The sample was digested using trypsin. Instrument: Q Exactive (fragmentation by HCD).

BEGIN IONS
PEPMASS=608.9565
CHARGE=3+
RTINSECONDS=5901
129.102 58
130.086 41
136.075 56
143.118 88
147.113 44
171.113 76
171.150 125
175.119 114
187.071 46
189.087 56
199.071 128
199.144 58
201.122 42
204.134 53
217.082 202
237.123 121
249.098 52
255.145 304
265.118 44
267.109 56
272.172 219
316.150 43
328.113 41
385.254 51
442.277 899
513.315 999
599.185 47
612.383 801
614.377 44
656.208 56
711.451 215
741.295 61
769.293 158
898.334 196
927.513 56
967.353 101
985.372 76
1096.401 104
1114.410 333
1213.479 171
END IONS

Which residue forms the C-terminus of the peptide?
Arginine, i.e. R.

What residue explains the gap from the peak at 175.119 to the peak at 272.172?
That is a gap of 97.053, so it matches proline (P) (residue mass 97.053).

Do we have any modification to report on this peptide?
Yes, the peptide is modified: carbamidomethylation on C5.

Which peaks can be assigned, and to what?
{"y1": 175.119, "y2": 272.172, "y3": 385.254, "y4": 442.277, "y5": 513.315, "y6": 612.383, "y7": 711.451, "b2": 187.071, "b5": 599.185, "b6": 656.208, "b7": 769.293, "b8": 898.334, "b9": 985.372, "b10": 1114.410, "b11": 1213.479, "y2-NH3": 255.145, "b9-H2O": 967.353, "b10-H2O": 1096.401, "a7": 741.295, "int. GI-CO": 143.118, "int. GI": 171.113, "int. VV-CO": 171.150, "int. ES-CO": 189.087, "int. ES-H2O": 199.071, "int. VV": 199.144, "int. ES": 217.082, "int. SEV": 316.150}

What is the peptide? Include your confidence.
* GEDHC(cam)GIESEVVAGIPR [99%]